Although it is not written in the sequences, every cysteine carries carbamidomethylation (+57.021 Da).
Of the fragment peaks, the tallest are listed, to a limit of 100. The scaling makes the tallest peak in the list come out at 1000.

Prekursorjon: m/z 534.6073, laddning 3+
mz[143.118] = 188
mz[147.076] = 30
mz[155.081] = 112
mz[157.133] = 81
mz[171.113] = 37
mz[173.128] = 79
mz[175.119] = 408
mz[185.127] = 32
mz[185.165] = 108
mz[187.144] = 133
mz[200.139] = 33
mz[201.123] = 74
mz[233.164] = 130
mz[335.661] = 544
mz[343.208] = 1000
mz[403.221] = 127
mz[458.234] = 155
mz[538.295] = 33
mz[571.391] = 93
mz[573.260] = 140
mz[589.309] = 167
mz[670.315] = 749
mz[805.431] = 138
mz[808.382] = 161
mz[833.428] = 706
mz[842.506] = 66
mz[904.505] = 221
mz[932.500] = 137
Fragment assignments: 175.119 = y1; 343.208 = y3; 458.234 = y4; 573.260 = y5; 670.315 = y6; 335.661 = y6++; 171.113 = b2; 589.309 = b5; 833.428 = b7; 932.500 = b8; 143.118 = a2; 805.431 = a7; 904.505 = a8
Call: AVDRFPFVPDDPAR
Estimated confidence: 0.99
Also possible: none found
PTMs: none; Chemical formula: C73H108N20O21; Backbone bonds with an ion: 8 of 13; Precursor neutral mass: 1600.800 Da

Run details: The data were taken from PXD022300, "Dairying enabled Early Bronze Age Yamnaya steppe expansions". Conditions of this sample: organism: Homo sapiens; material: dental calculus (ancient). Digestion: trypsin. Acquired on Q Exactive HF.